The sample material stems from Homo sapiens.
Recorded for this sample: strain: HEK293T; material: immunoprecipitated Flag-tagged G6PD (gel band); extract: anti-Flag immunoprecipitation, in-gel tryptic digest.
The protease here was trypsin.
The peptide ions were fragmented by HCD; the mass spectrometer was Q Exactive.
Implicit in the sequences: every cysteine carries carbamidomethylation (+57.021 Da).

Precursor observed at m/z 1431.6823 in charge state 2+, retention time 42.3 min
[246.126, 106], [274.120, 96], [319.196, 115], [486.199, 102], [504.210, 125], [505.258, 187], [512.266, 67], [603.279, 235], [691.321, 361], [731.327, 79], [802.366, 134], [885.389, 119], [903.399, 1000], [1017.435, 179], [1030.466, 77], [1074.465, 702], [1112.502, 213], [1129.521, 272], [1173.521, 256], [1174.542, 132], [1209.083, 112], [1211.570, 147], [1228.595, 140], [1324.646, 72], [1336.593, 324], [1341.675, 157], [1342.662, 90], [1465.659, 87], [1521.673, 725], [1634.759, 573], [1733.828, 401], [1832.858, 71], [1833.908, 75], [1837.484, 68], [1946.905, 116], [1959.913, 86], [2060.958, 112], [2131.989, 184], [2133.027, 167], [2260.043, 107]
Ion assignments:
* 319.196 = y3
* 505.258 = y5
* 691.321 = y7
* 903.399 = y9
* 1017.435 = y10
* 1074.465 = y11
* 1173.521 = y12
* 1336.593 = y13
* 1521.673 = y15
* 1634.759 = y16
* 1733.828 = y17
* 1946.905 = y19
* 2060.958 = y20
* 2131.989 = y21
* 2260.043 = y22
* 274.120 = b2
* 504.210 = b4
* 603.279 = b5
* 731.327 = b6
* 802.366 = b7
* 1030.466 = b9
* 1129.521 = b10
* 1228.595 = b11
* 1341.675 = b12
* 885.389 = y9-18
* 1342.662 = y26-18^2
* 486.199 = b4-18
* 1112.502 = b10-17
* 1211.570 = b11-17
* 1324.646 = b12-17
* 246.126 = a2
Best hit: CISE[Methyl]VQANNVVLGQYVGNPDGEGEATK
Probability correct: 85%
Next best: something unlisted 15%
Chemical formula: C120H192N34O45S
Share of listed intensity explained: 90%
Cleavages seen: 18 of 26
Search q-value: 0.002
Neutral mass: 2861.350 Da
Residues the ladder does not order: C1-I2, S3-E4, G13-Q14, P19-D20, G21-E22, G23-E24, A25-K27